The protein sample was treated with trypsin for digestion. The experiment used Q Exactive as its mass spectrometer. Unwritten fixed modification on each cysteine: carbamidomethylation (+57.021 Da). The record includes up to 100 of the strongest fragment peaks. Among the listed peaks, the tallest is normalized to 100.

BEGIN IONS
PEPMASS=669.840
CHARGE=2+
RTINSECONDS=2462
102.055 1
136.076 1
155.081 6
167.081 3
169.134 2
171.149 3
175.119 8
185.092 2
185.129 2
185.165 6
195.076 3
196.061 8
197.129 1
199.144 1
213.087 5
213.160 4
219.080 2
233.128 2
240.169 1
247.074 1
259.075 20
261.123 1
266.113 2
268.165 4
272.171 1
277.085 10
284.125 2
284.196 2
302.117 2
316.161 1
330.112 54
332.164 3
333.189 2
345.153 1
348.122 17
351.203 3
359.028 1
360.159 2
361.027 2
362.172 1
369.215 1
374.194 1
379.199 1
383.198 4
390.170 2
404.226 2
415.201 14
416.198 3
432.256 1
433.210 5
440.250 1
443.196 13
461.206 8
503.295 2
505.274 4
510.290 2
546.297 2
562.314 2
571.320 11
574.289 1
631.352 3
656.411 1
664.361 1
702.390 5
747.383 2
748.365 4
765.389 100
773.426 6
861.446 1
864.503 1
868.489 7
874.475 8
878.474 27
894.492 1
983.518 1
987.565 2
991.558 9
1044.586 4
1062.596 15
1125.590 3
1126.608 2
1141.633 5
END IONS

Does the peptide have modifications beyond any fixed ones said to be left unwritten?
Modified: yes (oxidation on M2).

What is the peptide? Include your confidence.
EM(ox)ALLPYTASAR (high, 99%)

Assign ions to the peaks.
a1+ at 102.06, Imm-Y at 136.08, y1+ at 175.12, int(AL) at 185.13, b2-CH4SO+ at 213.09, int(M(ox)A) at 219.08, int(PY-CO) at 233.13, b2-H2O+ at 259.08, int(PY) at 261.12, b2+ at 277.09, b3-CH4SO+ at 284.13, y3-NH3+ at 316.16, b3-H2O+ at 330.11, int(M(ox)AL) at 332.16, y3+ at 333.19, b3+ at 348.12, int(PYT) at 362.17, y7-H2O++ at 374.19, y7++ at 383.20, y4+ at 404.23, a4+ at 433.21, b4-H2O+ at 443.20, b4+ at 461.21, y5+ at 505.27, b5-CH4SO+ at 510.29, a5+ at 546.30, b5+ at 574.29, y7-H2O+ at 747.38, y7-NH3+ at 748.37, y7+ at 765.39, y8-NH3+ at 861.45, y8+ at 878.47, y9+ at 991.56, y10-H2O+ at 1044.59, y10+ at 1062.60

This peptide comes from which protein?
Small ribosomal subunit protein bS18B (rpsR2, Q0RAR6), residues 62 to 73.

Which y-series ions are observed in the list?
y1, y3, y4, y5, y7, y8, y9 and y10.